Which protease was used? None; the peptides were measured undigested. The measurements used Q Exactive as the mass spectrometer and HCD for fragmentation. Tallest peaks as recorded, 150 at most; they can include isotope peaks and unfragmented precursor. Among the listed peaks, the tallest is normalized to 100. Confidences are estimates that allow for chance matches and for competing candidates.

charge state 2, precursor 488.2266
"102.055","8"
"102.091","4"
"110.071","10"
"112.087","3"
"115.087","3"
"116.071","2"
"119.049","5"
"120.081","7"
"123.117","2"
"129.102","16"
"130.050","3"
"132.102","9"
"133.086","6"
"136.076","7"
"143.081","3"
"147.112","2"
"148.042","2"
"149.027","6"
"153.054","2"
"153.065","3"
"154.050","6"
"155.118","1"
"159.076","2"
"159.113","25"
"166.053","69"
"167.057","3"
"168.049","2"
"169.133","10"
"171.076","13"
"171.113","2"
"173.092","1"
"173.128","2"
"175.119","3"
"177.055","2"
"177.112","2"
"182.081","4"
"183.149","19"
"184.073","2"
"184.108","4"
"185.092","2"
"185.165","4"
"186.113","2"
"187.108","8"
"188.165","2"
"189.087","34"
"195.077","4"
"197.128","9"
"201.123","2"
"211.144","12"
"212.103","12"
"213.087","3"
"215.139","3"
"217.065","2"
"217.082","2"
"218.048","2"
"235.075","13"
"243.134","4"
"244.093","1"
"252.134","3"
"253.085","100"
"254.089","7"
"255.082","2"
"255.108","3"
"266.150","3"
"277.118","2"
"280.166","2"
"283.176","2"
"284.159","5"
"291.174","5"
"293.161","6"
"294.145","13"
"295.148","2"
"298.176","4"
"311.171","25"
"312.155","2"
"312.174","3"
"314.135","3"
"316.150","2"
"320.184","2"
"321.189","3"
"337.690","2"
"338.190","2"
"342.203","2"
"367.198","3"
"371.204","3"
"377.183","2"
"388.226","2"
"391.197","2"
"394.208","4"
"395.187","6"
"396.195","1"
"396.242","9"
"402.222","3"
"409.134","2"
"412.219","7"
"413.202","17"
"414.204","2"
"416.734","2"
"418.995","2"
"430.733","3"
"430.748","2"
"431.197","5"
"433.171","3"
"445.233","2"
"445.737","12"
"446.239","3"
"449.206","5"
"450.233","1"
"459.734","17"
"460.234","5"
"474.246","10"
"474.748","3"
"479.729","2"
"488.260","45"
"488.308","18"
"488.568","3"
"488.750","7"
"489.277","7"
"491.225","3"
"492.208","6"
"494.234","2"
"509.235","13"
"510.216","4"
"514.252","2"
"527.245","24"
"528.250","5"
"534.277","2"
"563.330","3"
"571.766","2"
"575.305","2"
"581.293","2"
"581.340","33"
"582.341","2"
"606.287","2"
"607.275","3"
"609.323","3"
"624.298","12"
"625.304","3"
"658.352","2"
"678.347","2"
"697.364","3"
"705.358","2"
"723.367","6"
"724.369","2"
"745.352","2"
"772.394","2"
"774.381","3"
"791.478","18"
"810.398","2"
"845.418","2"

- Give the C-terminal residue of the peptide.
  Methionine, written M.

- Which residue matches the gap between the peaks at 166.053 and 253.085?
  The difference is 87.032, which corresponds to serine (S), residue mass 87.032.

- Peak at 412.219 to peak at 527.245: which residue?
  The difference is 115.026, which corresponds to aspartate (D), residue mass 115.027.

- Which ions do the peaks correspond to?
  y2+ at 253.085, y1+ at 166.053, y2-CH4SO+ at 189.087, b3+ at 311.171, int VS-CO at 159.113, b5+ at 527.245, int PVTD at 413.202, b5-H2O+ at 509.235, y2-H2O+ at 235.075, b3-NH3+ at 294.145, b2+ at 212.103, b6+ at 624.298, int PV-CO at 169.133, int PV at 197.128, y1-CH4SO+ at 102.055, int VS at 187.108, y2+ iso1 at 254.089, b4+ at 412.219, b7+ at 723.367, b3-H2O+ at 293.161, int PVS at 284.159, y4+ at 449.206, b5+ iso1 at 528.250, y4-H2O+ at 431.197, b5-NH3+ at 510.216, int PVT at 298.176, b2-NH3+ at 195.077, b4-H2O+ at 394.208, a2+ at 184.108, b6+ iso1 at 625.304, y1+ iso1 at 167.057, b3+ iso1 at 312.174, int TDP at 314.135, int PVS-H2O at 266.150, int DP at 213.087, int PVTDPV at 609.323, b6-NH3+ at 607.275, int TD at 217.082, int DPV at 312.155, b7+ iso1 at 724.369, b3-NH3+ iso1 at 295.148, b6-H2O+ at 606.287, int VT at 201.123, int PVTD iso1 at 414.204, int DP-CO at 185.092, a3+ at 283.176, int PVT-H2O at 280.166, b7-H2O+ at 705.358, y1-H2O+ at 148.042, b8+ at 810.398, int VTD at 316.150, int VT-CO at 173.128

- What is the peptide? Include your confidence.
  NPVTDPVSM[Oxidation] (prob. 99%)

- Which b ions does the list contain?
  b2, b3, b4, b5, b6, b7 and b8.

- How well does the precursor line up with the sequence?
  The calculated m/z is 488.2262, so the error is +0.8 ppm.